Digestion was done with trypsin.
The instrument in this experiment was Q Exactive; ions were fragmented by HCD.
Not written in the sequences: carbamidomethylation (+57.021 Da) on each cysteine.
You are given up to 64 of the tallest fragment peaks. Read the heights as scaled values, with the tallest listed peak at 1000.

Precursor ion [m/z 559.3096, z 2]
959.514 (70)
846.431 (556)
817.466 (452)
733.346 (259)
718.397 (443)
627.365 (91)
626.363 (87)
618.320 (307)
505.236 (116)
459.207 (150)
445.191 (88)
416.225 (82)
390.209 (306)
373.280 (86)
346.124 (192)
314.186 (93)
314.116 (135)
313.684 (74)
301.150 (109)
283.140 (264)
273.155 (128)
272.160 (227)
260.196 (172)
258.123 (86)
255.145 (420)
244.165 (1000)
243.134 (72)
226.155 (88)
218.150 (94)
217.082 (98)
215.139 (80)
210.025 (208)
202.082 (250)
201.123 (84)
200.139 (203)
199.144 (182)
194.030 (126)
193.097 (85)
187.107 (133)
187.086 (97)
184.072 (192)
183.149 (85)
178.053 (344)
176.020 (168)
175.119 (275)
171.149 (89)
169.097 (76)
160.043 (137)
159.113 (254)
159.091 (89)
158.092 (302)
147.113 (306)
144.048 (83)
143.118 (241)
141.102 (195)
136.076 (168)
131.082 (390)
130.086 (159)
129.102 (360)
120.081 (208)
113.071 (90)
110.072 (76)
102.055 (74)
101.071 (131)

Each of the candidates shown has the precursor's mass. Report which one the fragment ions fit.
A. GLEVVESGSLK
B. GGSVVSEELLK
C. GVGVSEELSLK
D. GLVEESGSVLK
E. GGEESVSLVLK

GGSVVSEELLK (B). Matches (b and y ions) = 2 for A, 7 for B, 3 for C, 2 for D and 2 for E.

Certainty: 0.99
Marked peaks: 102.055 imm(E); 129.102 y1-H2O; 130.086 y1-NH3; 147.113 y1; 184.072 b3-H2O; 202.082 b3; 260.196 y2; 273.155 a4; 283.140 b4-H2O; 301.150 b4; 373.280 y3; 718.397 y6; 817.466 y7